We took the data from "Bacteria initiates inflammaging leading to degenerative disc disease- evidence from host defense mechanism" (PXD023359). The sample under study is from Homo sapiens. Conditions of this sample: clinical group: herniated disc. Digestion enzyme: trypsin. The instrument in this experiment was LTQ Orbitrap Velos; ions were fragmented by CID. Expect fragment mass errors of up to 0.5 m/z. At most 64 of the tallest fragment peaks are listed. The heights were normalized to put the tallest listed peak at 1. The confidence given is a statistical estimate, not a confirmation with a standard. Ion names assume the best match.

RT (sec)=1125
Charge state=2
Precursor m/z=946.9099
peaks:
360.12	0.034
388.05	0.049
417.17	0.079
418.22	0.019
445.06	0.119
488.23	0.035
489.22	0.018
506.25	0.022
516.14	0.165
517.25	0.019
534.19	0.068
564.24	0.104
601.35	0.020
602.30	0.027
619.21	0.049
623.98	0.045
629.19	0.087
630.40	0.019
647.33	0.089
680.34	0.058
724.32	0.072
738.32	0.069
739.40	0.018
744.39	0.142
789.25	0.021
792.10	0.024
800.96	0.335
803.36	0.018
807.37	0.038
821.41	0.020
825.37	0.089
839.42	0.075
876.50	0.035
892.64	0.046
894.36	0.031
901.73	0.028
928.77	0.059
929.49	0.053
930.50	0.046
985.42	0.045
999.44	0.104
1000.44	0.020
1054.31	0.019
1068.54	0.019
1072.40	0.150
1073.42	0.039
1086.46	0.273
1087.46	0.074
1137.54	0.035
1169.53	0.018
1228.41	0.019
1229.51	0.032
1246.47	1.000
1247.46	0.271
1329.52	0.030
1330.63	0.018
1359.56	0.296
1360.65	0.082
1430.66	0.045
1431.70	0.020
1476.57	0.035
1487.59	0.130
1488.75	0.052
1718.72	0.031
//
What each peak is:
* 360.12 = y3
* 417.17 = y4
* 564.24 = y5
* 724.32 = y6
* 825.37 = y7
* 999.44 = y8
* 1086.46 = y9
* 1246.47 = y10
* 623.98 = y10²⁺
* 1359.56 = y11
* 680.34 = y11²⁺
* 1430.66 = y12
* 1487.59 = y13
* 744.39 = y13²⁺
* 800.96 = y14²⁺
* 534.19 = b5
* 647.33 = b6
* 894.36 = b8
* 1169.53 = b10
* 1329.52 = b11
* 1476.57 = b12
* 1718.72 = b15
* 1229.51 = y10-NH3
* 388.05 = b3-H2O
* 445.06 = b4-H2O
* 516.14 = b5-H2O
* 629.19 = b6-H2O
* 789.25 = b7-H2O
* 876.50 = b8-H2O
* 506.25 = a5
* 418.22 = y4 iso1
* 1000.44 = y8 iso1
* 1087.46 = y9 iso1
* 1247.46 = y10 iso1
* 1330.63 = b11 iso1
* 1360.65 = y11 iso1
* 1431.70 = y12 iso1
* 1488.75 = y13 iso1
Likeliest peptide: EYLGAIC[Carbamidomethyl]SC[Propionamide]TC[Carbamidomethyl]FGGQR
Assignment confidence: 0.90
Modifications: carbamidomethylation on C7, propionamide on C9 and carbamidomethylation on C11
Calculated monoisotopic mass: 1891.8015 Da
Matched intensity: 81%
Bond coverage: 13 of 15
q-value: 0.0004
Measured neutral mass: 1891.805 Da